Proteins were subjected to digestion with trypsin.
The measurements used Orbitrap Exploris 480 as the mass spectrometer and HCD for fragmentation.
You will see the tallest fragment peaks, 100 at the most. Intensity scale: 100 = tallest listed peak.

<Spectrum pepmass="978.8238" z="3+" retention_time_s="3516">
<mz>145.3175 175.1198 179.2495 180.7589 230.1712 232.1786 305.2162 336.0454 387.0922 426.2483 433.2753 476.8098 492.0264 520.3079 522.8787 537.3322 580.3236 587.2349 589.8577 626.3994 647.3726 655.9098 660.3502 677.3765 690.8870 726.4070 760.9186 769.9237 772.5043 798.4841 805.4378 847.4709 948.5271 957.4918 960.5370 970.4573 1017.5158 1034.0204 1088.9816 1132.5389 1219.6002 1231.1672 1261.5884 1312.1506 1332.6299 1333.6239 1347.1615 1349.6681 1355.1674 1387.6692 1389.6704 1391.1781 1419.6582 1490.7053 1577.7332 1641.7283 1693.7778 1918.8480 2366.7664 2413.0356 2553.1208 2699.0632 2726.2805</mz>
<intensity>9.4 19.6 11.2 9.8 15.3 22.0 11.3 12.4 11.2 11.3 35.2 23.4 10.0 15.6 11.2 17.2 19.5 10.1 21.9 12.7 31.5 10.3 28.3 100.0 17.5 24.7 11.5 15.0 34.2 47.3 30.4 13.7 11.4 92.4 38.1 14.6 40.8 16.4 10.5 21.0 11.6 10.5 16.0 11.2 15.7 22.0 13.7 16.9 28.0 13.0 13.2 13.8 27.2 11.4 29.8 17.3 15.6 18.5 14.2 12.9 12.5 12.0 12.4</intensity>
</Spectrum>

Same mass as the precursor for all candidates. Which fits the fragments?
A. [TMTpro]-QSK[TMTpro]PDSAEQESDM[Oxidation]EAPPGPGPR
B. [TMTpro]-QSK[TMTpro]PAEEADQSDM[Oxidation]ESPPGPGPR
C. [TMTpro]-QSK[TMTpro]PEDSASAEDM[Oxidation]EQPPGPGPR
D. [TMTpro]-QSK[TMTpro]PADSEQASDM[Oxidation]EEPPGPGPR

[TMTpro]-QSK[TMTpro]PEDSASAEDM[Oxidation]EQPPGPGPR, option C. In terms of matched b and y ions, the counts are 8 for A, 7 for B, 14 for C and 8 for D.

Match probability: 0.99
What each peak is: 175.1198 = y1, 426.2483 = y4, 580.3236 = y6, 677.3765 = y7, 805.4378 = y8, 1641.7283 = y16, 433.2753 = b1, 520.3079 = b2, 476.8098 = b3++, 589.8577 = b5++, 647.3726 = b6++, 690.8870 = b7++, 726.4070 = b8++, 769.9237 = b9++, 660.3502 = y7-NH3, 1017.5158 = y10-CH4SO, 1132.5389 = y11-CH4SO, 1261.5884 = y12-CH4SO, 1332.6299 = y13-CH4SO, 1419.6582 = y14-CH4SO, 1577.7332 = y16-CH4SO, 1918.8480 = y19-CH4SO, 760.9186 = b9-H2O++, 957.4918 = parent-CH4SO+++, 587.2349 = internal PEDSAS, 305.2162 = tag ion, 1333.6239 = y13-CH4SO isotope